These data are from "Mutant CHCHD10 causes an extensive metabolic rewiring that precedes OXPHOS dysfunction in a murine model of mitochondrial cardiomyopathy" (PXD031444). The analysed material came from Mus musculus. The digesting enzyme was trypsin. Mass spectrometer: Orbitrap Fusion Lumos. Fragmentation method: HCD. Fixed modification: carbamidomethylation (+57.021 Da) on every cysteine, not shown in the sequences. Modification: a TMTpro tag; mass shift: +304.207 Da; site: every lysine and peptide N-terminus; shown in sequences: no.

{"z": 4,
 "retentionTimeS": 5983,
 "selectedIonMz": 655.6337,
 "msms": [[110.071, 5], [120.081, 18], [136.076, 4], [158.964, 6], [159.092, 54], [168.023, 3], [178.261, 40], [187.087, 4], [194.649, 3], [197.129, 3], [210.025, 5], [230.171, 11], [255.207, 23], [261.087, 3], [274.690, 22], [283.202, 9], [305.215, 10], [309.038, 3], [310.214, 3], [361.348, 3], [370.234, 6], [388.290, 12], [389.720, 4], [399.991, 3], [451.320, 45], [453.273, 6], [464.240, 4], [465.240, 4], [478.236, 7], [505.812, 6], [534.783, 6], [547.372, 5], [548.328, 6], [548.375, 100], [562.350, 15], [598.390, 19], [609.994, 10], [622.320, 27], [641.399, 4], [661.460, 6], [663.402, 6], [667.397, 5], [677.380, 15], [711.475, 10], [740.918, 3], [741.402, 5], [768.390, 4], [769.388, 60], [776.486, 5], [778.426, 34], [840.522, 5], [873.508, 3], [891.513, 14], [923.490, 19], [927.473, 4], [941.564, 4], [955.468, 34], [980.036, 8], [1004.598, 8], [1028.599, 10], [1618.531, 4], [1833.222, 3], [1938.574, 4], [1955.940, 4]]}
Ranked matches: {"MADFWLTEKDLIPK": "99%"}
Mods: only the fixed ones
Calculated mass: 2618.4964 Da
Mass error: +3.6 ppm
Explained intensity: 60%
Backbone bonds with an ion: 8 of 13
Protein match: Large ribosomal subunit protein bL17m (Mrpl17, Q9D8P4)
Protein positions: 75-88
Protein's organism: Mus musculus
Neutral mass: 2618.506 Da
Fragment assignments:
  548.375 y2
  769.388 b4
  159.092 immonium W
  451.320 y1
  955.468 b5
  778.426 internal-TEKD
  622.320 b3
  274.690 y2^2+
  923.490 b10^2+
  120.081 immonium F
  562.350 internal-EK
  677.380 internal-EKD
  305.215 tag ion
  980.036 b11^2+
  661.460 y3
  663.402 internal-TEK
  776.486 y8^2+
  927.473 a5